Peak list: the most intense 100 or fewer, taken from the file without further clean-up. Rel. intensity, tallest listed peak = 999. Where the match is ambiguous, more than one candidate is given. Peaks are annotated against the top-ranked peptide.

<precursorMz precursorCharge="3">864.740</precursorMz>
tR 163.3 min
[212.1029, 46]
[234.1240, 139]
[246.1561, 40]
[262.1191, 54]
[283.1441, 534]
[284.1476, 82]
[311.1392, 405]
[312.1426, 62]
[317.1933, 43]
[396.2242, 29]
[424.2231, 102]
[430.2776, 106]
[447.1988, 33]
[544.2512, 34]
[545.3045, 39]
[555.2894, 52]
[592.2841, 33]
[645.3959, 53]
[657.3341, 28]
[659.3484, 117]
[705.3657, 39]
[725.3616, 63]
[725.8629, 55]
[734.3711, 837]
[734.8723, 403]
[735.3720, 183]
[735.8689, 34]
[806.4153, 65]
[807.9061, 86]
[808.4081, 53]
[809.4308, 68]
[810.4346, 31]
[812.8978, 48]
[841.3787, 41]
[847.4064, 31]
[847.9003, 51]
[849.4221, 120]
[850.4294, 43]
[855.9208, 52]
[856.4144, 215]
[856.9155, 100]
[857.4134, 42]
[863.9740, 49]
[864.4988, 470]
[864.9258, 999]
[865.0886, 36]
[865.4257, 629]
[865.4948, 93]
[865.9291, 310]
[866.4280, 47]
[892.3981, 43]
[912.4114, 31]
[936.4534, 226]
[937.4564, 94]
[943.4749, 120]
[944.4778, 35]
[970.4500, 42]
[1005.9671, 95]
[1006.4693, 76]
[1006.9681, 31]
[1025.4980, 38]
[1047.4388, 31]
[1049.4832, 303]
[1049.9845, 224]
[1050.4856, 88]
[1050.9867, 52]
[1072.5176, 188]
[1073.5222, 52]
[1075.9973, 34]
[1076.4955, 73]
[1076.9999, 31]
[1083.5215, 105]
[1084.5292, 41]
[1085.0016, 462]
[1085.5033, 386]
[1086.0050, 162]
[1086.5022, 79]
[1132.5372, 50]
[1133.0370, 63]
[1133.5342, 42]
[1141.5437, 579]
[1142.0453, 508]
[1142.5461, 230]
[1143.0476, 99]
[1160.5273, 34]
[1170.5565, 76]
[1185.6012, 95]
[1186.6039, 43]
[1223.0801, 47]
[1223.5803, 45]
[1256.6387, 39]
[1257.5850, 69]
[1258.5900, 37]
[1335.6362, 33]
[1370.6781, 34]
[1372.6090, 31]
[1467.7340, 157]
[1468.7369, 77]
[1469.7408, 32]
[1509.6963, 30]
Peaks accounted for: 246.1561 y2 +AR; 317.1933 y3 +A; 430.2776 y4 +L; 545.3045 y5 +D; 659.3484 y6 +N; 849.4221 y7 +W[+3.9949]; 936.4534 y8 +S; 1083.5215 y9 +F; 1170.5565 y10 +S; 1257.5850 y11 +S; 1372.6090 y12 +D; 892.3981 y16^2; 970.4500 y17^2 +R; 1005.9671 y18^2 +A; 1049.4832 y19^2 +S; 1085.0016 y20^2 +A; 1141.5437 y21^2 +L; 1223.0801 y22^2 +Y; 311.1392 b2 +FY; 424.2231 b3 +L; 809.4308 b7; 1335.6362 b12; 1509.6963 b14 +SS; 1075.9973 y20-H2O^2; 1076.4955 y20-NH3^2; 1132.5372 y21-H2O^2; 283.1441 a2; 396.2242 a3; 284.1476 a2+i; 312.1426 b2+i; 810.4346 b7+i; 850.4294 y7+i; 937.4564 y8+i; 1006.4693 y18^2+i; 1006.9681 y18^2+2i; 1049.9845 y19^2+i; 1050.4856 y19^2+2i; 1050.9867 y19^2+3i; 1076.9999 y20-NH3^2+i; 1084.5292 y9+i; 1085.5033 y20^2+i; 1086.0050 y20^2+2i; 1086.5022 y20^2+3i; 1133.0370 y21-H2O^2+i; 1133.5342 y21-H2O^2+2i; 1142.0453 y21^2+i; 1142.5461 y21^2+2i; 1143.0476 y21^2+3i; 1223.5803 y22^2+i; 1258.5900 y11+i
Possible identities:
  FYLASARPEGQDSSFSW[+3.9949]NDLAAR, 90%
PTMs: oxidation to kynurenine on W17
Cleavages seen: 18 of 22
From protein: Methionine--tRNA ligase, cytoplasmic (MetRS, A1ZBE9)
Protein positions: 611-633
Protein's organism: Drosophila melanogaster
Measured neutral mass: 2591.198 Da
Residues whose order the peaks leave open: P8-Q11, A22-R23

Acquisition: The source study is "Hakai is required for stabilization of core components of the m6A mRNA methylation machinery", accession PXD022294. Species of origin: Drosophila melanogaster. Recorded for this sample: strain: S2R+; material: cells; genotype: control knockdown (lacZ dsRNA). Enzymatic digestion was performed using trypsin. Fragmentation by HCD; spectra measured on Q Exactive Plus.